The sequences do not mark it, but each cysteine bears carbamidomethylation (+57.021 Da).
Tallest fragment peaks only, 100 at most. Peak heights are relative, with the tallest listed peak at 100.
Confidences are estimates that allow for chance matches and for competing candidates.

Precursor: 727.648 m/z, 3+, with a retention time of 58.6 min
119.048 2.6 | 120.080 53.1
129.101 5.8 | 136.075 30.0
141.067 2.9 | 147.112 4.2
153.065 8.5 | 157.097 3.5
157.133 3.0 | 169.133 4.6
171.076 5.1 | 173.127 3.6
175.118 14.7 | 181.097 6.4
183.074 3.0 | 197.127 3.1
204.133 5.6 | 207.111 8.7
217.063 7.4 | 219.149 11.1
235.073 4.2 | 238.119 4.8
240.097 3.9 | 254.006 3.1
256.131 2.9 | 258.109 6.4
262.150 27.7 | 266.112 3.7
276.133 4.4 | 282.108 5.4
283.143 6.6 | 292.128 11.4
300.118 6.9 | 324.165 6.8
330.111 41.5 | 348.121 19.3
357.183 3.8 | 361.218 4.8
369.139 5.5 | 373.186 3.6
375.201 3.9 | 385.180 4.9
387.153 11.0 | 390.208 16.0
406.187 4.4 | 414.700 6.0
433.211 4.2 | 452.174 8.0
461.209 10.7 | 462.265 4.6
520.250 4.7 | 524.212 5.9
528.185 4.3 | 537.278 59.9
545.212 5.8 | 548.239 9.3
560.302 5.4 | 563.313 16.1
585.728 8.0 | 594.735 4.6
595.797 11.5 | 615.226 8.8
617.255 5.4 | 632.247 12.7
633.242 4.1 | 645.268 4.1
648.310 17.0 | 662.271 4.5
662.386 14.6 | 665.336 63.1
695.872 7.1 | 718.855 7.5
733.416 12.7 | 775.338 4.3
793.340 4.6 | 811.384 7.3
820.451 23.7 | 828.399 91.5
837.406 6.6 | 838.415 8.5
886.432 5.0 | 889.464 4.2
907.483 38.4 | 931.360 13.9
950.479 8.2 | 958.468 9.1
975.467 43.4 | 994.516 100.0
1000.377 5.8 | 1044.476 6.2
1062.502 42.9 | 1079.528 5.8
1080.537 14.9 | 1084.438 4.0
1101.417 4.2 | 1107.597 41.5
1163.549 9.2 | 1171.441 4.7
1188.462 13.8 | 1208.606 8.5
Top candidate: VGNNCSPSDSTSFYQFQSR
ID confidence: firm, 99%
PTMs: only the fixed ones | Intensity explained: 50% | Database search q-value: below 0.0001 | Species: Pisum sativum | Residues the ladder does not order: V1-G2, P7-D9
Assignments: 120.08 [imm. F]; 129.10 [a2]; 136.08 [imm. Y]; 157.10 [b2]; 175.12 [y1]; 262.15 [y2]; 276.13 [int QF]; 282.11 [int PSD-H2O]; 292.13 [int YQ]; 300.12 [int PSD]; 324.17 [y5-H2O 2+]; 373.19 [y3-NH3]; 385.18 [b4]; 387.15 [int SPSD]; 390.21 [y3]; 406.19 [y6-NH3 2+]; 414.70 [y6 2+]; 520.25 [y4-NH3]; 528.19 [b5-NH3]; 537.28 [y4]; 545.21 [b5]; 615.23 [b6-NH3]; 632.25 [b6]; 648.31 [y5-NH3]; 665.34 [y5]; 811.38 [y6-NH3]; 828.40 [y6]; 931.36 [b9]; 975.47 [y7]; 1000.38 [b10-H2O]; 1044.48 [y8-H2O]; 1062.50 [y8]; 1101.42 [b11-H2O]; 1163.55 [y9]; 1188.46 [b12-H2O]

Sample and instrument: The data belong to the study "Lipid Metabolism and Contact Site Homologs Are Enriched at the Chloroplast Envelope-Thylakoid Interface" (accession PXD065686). The sample analysed here came from Lathyrus oleraceus. The sample: material: chloroplast membrane fraction; extract: sucrose gradient membrane fraction, in-gel tryptic digest. Digestion protease: trypsin. Instrument = Orbitrap Eclipse.